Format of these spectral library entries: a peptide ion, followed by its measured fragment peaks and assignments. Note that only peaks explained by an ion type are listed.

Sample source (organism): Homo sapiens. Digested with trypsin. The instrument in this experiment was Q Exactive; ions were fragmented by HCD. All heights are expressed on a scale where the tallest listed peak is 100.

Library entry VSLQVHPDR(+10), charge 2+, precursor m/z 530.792
BEGIN PEAKS
(101.071,62) imm Q
(110.071,100) imm H
(185.127,99) y1
(187.106,23) b2
(397.206,85) y3
(534.264,75) y4
(633.332,53) y5
(761.394,23) y6
(874.475,17) y7
END PEAKS
Confidence: 0.99

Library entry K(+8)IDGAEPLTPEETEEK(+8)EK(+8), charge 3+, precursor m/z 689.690
BEGIN PEAKS
(102.055,10) imm E
(137.116,100) y1-H2O
(155.127,17) y1
(244.093,5) int. DGA
(266.159,10) y2-H2O
(284.168,5) y2
(312.192,22) int. PLT
(356.145,14) int. PEE
(373.136,5) int. DGAE
(420.280,12) y3
(493.284,13) b5
(549.321,10) y4
(567.778,57) y9²⁺
(594.334,5) a6
(604.309,5) b6-H2O
(622.328,69) b6
(678.359,5) y5
(719.382,10) b7
(779.407,13) y6
(804.465,6) a8
(832.466,35) b8
(890.434,12) y7-H2O
(908.458,23) y7
(933.514,16) b9
(1037.487,15) y8
(1134.548,56) y9
END PEAKS
Confidence: 0.99

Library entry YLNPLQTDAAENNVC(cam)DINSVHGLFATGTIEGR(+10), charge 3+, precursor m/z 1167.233
BEGIN PEAKS
(101.071,10) imm Q
(110.071,29) imm H
(120.080,14) imm F
(136.075,100) imm Y
(183.148,27) int. PL-CO
(184.107,9) int. NP-CO
(185.127,11) y1
(211.143,41) int. PL
(212.103,12) int. NP
(242.148,45) y2
(249.159,53) a2
(277.154,61) b2
(325.185,30) int. LNP
(339.202,51) int. PLQ
(371.190,12) y3
(391.195,40) b3
(634.832,26) y12²⁺
(642.341,13) y6
(729.384,11) b6
(743.384,30) y7
(784.897,10) y15²⁺
(814.418,32) y8
(961.483,35) y9
(978.965,15) y18²⁺
(1085.524,12) y20²⁺
(1131.589,61) y11
(1142.547,12) y21²⁺
(1242.575,15) y23²⁺
(1268.654,54) y12
(1386.113,29) y26²⁺
END PEAKS
Confidence: 0.99